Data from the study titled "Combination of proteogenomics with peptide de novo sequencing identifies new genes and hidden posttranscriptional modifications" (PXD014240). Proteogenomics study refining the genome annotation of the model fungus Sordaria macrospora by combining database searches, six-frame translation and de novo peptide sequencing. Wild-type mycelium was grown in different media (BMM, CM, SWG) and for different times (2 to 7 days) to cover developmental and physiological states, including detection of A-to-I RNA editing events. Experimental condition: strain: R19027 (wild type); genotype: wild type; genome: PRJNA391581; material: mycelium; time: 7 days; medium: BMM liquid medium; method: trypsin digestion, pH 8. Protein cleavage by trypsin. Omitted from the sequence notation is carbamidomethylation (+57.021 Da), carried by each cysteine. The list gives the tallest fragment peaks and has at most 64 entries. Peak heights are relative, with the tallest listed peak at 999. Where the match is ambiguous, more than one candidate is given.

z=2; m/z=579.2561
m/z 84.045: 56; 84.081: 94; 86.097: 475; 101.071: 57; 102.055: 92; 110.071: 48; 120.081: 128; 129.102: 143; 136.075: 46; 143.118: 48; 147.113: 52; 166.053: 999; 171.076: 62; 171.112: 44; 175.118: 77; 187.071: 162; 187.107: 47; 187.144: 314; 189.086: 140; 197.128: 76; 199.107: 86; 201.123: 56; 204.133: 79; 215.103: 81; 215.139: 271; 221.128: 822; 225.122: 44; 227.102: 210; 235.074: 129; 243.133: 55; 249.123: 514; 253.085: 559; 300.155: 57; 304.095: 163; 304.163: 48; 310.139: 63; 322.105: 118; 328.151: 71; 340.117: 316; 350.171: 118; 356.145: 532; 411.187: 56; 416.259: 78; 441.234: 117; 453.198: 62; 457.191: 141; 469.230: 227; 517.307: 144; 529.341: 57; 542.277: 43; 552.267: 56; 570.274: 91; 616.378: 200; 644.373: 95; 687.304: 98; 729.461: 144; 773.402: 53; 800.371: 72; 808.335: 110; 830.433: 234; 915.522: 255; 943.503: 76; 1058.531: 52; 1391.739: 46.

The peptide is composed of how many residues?
The peptide has 10 residues.

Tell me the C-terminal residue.
Methionine (M)

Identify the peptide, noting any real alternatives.
TFTPEEISSM(+15.99) (prob. 99%)

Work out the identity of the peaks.
  166.053 y(1)
  221.128 a(2)
  253.085 y(2)
  356.145 internal PEE
  249.123 b(2)
  86.097 immonium L/I
  340.117 y(3)
  215.139 internal EI-CO
  469.230 internal PEEI
  227.102 internal PE
  457.191 internal TPEE
  189.086 y(2)-CH4SO
  235.074 y(2)-H2O
  120.081 immonium F
  350.171 b(3)
  322.105 y(3)-H2O
  808.335 y(7)
  687.304 b(6)-H2O
  102.055 immonium E
  199.107 internal TP
  328.151 internal TPE
  310.139 internal TPE-H2O
  453.198 y(4)
  84.045 immonium E-H2O
  201.123 internal IS
  243.133 internal EI
  171.112 internal TP-CO
  225.122 internal EI-H2O

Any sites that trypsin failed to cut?
It has none.

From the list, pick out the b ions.
b2 and b3.